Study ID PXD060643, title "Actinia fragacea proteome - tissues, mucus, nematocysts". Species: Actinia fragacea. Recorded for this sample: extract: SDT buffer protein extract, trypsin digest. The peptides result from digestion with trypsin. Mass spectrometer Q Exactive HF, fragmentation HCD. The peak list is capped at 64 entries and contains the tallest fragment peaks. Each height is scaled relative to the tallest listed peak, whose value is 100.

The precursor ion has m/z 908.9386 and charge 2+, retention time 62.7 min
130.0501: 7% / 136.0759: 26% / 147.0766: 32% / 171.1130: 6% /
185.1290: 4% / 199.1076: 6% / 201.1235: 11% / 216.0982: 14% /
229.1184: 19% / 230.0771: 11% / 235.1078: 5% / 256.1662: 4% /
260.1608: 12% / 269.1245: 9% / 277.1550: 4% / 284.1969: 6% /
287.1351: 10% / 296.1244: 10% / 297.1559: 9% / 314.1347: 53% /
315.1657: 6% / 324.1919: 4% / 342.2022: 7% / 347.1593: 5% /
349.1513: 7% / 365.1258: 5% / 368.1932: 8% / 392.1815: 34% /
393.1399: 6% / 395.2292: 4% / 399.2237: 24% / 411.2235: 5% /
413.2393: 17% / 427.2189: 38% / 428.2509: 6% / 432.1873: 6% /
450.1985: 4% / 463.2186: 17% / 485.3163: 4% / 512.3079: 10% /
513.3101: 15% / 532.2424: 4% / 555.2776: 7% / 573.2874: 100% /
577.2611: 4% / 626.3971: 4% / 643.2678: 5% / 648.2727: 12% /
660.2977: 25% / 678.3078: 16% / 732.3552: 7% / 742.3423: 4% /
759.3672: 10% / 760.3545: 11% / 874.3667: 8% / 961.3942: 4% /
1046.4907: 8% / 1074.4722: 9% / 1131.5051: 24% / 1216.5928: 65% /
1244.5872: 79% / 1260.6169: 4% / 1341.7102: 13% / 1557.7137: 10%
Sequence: GFGDRDPESLGIPTDLQ
Estimated probability: 0.99
Calculated monoisotopic mass: 1815.8639 Da
Intensity explained: 50%
Bonds covered: 7 of 16
Measured neutral mass: 1815.863 Da
Cleavage: one end was not made by the enzyme
Marked peaks: 573.29 -> y5, 1244.59 -> b12, 1216.59 -> a12, 314.13 -> internal PES, 427.22 -> internal PESL, 147.08 -> y1, 1131.51 -> b11, 260.16 -> y2, 648.27 -> b6, 296.12 -> internal PES-H2O, 1557.71 -> b15, 874.37 -> b8, 555.28 -> y5-H2O, 130.05 -> y1-NH3, 284.20 -> internal LGI, 961.39 -> b9